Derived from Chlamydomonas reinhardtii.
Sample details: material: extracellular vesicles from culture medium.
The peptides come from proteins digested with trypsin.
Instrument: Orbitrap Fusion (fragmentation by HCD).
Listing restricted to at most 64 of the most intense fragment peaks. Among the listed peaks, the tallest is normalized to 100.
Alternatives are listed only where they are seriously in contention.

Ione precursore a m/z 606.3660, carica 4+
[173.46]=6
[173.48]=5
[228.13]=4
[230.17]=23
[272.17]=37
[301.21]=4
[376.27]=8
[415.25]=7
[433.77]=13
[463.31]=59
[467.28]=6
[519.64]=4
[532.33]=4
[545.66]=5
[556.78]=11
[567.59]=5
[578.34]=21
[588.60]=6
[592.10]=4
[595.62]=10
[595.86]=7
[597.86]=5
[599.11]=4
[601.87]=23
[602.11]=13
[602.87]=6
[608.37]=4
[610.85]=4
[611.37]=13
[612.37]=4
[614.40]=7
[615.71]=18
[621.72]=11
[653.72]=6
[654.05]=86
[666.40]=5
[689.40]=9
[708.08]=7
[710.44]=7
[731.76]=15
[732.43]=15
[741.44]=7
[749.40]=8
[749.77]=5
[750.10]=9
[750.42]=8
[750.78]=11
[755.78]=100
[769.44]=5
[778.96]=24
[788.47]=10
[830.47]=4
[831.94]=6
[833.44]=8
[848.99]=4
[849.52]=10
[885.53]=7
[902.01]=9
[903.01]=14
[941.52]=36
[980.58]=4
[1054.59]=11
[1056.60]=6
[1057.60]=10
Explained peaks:
| m/z | ion |
|---|---|
| 376.27 | y1 |
| 463.31 | y2 |
| 578.34 | y3 |
| 788.47 | y5 |
| 601.87 | y7 2+ |
| 666.40 | y8 2+ |
| 778.96 | y10 2+ |
| 519.64 | y10 3+ |
| 708.08 | y16 3+ |
| 301.21 | b1 |
| 415.25 | b3 |
| 611.37 | b5 |
| 710.44 | b6 |
| 433.77 | b7 2+ |
| 610.85 | b10 2+ |
| 545.66 | b12 3+ |
| 615.71 | b14 3+ |
| 980.58 | b15 2+ |
| 654.05 | b15 3+ |
| 849.52 | b7-NH3 |
| 602.11 | precursor-NH3 4+ |
| 769.44 | internal-PQEGK(tmt) |
| 230.17 | intact tag |
Ranking:
  (tmt)-AGGPVVRPQEGK(tmt)PIN(deam)SK(tmt)	0.99
Mods: a TMT 6/10/11-plex tag on the N-terminus, a TMT 6/10/11-plex tag on K12, deamidation on N15 and a TMT 6/10/11-plex tag on K17 | Error: +1.5 ppm | Protein: GTP-binding protein YPTC1 (YPTC1, Q39571) | Protein positions: 182-198 | Taxon: Chlamydomonas reinhardtii | Order taken from the database: P4-V5, P8-Q9, G11-K12, P13-I14